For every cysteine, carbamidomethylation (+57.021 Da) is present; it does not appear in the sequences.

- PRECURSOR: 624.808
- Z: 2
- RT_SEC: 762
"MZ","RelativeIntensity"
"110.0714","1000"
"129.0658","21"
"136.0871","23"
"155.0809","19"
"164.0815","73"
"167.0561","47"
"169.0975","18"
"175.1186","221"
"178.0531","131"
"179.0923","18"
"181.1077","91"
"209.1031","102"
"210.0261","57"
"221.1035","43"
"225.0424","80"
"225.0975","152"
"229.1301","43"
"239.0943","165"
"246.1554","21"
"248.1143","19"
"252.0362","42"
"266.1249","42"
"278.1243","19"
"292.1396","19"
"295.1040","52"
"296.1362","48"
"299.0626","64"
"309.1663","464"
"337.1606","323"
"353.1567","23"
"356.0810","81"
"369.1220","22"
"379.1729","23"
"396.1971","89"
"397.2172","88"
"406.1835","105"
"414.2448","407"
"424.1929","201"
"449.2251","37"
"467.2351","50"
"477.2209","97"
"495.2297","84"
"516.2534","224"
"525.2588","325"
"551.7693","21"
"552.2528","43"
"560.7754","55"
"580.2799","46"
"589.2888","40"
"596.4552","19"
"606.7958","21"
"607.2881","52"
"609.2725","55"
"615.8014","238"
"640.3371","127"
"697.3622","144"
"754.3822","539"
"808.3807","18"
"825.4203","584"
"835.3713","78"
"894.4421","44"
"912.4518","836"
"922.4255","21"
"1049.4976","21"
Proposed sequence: AGAHSAGGPEPAAR
ID confidence: secure
Next best: nothing close
Modifications: none
Formula: C51H81N19O18
Bonds covered: 11 of 13
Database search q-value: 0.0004
Annotation:
imm. H: 110.0714
b2: 129.0658
int. GP: 155.0809
int. PA: 169.0975
y1: 175.1186
int. AH-CO: 181.1077
int. AH: 209.1031
int. HS: 225.0975
y2-NH3: 229.1301
y2: 246.1554
int. GAH: 266.1249
b8-H2O^2: 296.1362
a4: 309.1663
b4: 337.1606
int. GAHS: 353.1567
a5: 396.1971
y4-NH3: 397.2172
b5-H2O: 406.1835
y4: 414.2448
b5: 424.1929
a6: 467.2351
b6-H2O: 477.2209
b6: 495.2297
y11-H2O^2: 516.2534
y11^2: 525.2588
y12-H2O^2: 551.7693
b7: 552.2528
y12^2: 560.7754
y13-H2O^2: 580.2799
y13^2: 589.2888
b8: 609.2725
p-H2O^2: 615.8014
y6: 640.3371
y7: 697.3622
y8: 754.3822
y9: 825.4203
b10: 835.3713
y10-H2O: 894.4421
y10: 912.4518

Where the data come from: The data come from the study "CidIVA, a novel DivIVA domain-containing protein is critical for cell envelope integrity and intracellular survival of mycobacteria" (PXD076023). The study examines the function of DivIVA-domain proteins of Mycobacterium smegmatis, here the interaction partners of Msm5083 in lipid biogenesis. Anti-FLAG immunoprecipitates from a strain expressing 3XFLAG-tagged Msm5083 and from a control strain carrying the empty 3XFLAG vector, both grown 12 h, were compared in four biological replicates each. Conditions of this sample: organism: Mycobacterium smegmatis; material: cell lysate immunoprecipitate; treatment: anti-FLAG pull-down; time: 12 h growth. Protein digestion was performed with trypsin. Spectra from orbitrap, fragmentation method HCD.